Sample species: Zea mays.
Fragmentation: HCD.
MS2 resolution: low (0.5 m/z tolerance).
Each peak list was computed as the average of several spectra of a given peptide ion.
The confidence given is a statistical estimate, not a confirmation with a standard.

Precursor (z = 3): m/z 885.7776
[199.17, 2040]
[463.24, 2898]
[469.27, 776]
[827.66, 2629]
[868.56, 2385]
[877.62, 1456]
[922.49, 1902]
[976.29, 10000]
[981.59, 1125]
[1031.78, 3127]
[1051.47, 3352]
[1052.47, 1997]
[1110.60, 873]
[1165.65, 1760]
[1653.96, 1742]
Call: SLM[Oxidation]DIEPTVGTESAVQLLEHEVNK (confidence 0.60)
Fragment annotation: 868.56 -> y7 | 981.59 -> y8 | 1653.96 -> y15 | 827.66 -> y15^2 | 976.29 -> y18^2 | 463.24 -> b4 | 1031.78 -> y19-H2O^2